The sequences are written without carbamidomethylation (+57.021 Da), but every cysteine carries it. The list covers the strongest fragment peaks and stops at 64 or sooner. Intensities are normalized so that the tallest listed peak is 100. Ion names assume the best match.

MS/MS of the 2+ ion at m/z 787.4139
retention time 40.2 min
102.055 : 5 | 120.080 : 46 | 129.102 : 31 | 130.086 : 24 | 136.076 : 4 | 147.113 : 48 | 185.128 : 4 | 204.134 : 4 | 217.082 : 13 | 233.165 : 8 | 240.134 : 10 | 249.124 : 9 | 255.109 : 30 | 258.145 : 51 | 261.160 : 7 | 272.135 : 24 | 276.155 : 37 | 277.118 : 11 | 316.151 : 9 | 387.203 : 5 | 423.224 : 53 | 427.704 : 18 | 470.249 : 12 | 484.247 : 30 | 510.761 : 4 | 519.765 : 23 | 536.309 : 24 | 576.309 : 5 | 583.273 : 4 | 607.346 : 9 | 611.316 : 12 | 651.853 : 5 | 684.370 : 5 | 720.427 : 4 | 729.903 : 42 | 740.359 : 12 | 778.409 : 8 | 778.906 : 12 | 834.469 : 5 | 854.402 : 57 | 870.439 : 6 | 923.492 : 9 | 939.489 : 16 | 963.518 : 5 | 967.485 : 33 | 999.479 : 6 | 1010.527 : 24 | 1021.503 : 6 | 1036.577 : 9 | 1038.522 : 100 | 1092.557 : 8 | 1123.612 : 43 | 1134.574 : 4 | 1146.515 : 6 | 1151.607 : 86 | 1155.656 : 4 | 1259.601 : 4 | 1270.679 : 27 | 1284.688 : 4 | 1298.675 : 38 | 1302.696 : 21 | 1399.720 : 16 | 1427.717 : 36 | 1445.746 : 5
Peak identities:
147.113,y1 +K
276.155,y2 +E
423.224,y3 +F
536.309,y4 +L
607.346,y5 +A
720.427,y6 +L
834.469,y7 +N
963.518,y8 +E
1092.557,y9 +E
1302.696,y11 +PI
651.853,y11 2+
729.903,y12 2+ +R
272.135,b2 +DR
611.316,b5 +PIE
740.359,b6 +E
854.402,b7 +N
427.704,b7 2+
967.485,b8 +L
484.247,b8 2+
1038.522,b9 +A
519.765,b9 2+
1151.607,b10 +L
576.309,b10 2+
1298.675,b11 +F
1427.717,b12 +E
129.102,y1-H2O
130.086,y1-NH3
258.145,y2-H2O
1284.688,y11-H2O
255.109,b2-NH3
1021.503,b9-NH3
510.761,b9-H2O 2+
1134.574,b10-NH3
939.489,a8
1010.527,a9
1123.612,a10
1270.679,a11
1399.720,a12
778.409,precursor-H2O 2+
778.906,precursor-NH3 2+
185.128,internal LA
233.165,internal LF-CO
249.124,internal FE-CO
261.160,internal LF
277.118,internal FE
583.273,internal PIEEN
102.055,immonium E
120.080,immonium F
Proposed sequence: DRPIEENLALFEK
Probability: 99%
Mods: none | Molecular formula: C70H112N18O23 | Precursor error: -1.0 ppm | Bond coverage: 11 of 12

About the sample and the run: Sample origin: Prevotella intermedia ATCC 25611 = DSM 20706. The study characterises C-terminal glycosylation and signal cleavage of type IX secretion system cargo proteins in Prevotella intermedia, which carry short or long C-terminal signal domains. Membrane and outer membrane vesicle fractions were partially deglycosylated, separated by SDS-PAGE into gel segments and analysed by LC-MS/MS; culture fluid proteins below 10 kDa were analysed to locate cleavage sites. Conditions of this sample: strain: ATCC 25611; medium: brain-heart infusion and tryptic soy broth with hemin, vitamin K and cysteine; time: 24 h growth. Proteolysis was carried out with trypsin. The instrument in this experiment was Orbitrap Fusion Lumos.